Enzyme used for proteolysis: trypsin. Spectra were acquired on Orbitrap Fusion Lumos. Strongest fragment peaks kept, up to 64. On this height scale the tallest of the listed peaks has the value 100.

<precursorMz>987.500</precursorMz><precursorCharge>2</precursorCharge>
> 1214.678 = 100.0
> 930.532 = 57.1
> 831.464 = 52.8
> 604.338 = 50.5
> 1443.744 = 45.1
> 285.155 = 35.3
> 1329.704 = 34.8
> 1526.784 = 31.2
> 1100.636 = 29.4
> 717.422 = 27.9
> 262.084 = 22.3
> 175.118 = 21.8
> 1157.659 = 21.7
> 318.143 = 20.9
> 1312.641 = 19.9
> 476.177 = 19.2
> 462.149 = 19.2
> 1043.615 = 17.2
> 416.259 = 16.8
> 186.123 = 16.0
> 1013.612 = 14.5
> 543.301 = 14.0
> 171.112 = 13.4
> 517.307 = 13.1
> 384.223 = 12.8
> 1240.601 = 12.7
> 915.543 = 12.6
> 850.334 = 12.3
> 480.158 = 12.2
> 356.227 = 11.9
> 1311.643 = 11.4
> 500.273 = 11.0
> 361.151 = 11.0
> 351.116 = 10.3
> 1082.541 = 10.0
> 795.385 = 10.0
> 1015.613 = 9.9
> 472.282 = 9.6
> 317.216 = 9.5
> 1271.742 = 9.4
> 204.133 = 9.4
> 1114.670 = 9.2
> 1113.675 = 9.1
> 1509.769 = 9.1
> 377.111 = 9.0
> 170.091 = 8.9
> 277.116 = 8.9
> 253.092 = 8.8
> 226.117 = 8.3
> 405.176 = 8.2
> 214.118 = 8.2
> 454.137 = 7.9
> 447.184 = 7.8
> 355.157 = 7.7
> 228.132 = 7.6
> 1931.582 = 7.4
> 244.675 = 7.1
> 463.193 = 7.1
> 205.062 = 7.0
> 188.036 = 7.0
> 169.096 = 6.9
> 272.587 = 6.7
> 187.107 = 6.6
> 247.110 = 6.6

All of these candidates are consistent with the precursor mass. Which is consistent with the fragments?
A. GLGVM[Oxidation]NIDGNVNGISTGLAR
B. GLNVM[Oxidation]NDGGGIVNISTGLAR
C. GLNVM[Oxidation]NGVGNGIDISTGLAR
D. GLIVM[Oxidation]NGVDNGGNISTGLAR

GLNVM[Oxidation]NDGGGIVNISTGLAR (B).

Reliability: almost certain
Fragment matches:
b2: 171.11
y1: 175.12
internal NV-CO: 186.12
internal NV: 214.12
internal LN: 228.13
internal VM[Oxidation]: 247.11
internal M[Oxidation]N: 262.08
b3: 285.16
a4: 356.23
internal NVM[Oxidation]: 361.15
internal M[Oxidation]ND: 377.11
b4: 384.22
y4: 416.26
internal VM[Oxidation]ND: 476.18
y5: 517.31
y6: 604.34
y7: 717.42
y8: 831.46
y9: 930.53
y10: 1043.62
y11: 1100.64
y12: 1157.66
y13: 1214.68
y14: 1329.70
y15: 1443.74
y16-CH4SO: 1526.78